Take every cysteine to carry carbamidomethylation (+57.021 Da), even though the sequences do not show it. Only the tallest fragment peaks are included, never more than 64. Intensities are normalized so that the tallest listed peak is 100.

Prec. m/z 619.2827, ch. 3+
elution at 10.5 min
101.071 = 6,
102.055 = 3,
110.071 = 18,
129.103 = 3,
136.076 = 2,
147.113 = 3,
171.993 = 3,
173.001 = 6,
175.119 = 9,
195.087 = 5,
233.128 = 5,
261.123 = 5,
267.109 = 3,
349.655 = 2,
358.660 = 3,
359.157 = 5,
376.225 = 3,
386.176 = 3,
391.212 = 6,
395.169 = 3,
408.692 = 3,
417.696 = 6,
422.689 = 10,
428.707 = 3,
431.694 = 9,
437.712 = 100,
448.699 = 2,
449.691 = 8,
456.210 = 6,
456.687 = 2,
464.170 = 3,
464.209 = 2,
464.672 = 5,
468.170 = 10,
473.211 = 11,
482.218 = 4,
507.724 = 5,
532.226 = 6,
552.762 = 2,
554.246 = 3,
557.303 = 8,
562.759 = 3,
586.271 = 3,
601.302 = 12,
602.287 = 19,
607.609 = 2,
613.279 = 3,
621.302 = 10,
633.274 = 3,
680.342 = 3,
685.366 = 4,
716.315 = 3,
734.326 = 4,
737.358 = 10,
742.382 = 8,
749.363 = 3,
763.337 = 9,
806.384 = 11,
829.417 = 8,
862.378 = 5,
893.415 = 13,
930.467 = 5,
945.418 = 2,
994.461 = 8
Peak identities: 175.119: y1 | 621.302: y5 | 749.363: y6 | 806.384: y7 | 893.415: y8 | 994.461: y9 | 267.109: b2 | 395.169: b3 | 532.226: b4 | 633.274: b5 | 734.326: b6 | 862.378: b7 | 431.694: b7 2+ | 482.218: b8 2+ | 554.246: b10 2+ | 557.303: y5-CH4SO | 685.366: y6-CH4SO | 742.382: y7-CH4SO | 829.417: y8-CH4SO | 930.467: y9-CH4SO | 552.762: y10-H2O 2+ | 716.315: b6-H2O | 358.660: b6-H2O 2+ | 422.689: b7-H2O 2+ | 945.418: b8-H2O | 473.211: b8-H2O 2+ | 102.055: a1 | 613.279: precursor-H2O 3+ | 101.071: immonium Q | 110.071: immonium H
Candidate: [+42.0106]-SHQHTTQTSGQGM[+15.9949]LER
Confidence: 99%
Precursor neutral mass: 1854.826 Da

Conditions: Cleavage enzyme: trypsin. The fragmentation method was HCD, and the measurements were made on Orbitrap Exploris 480.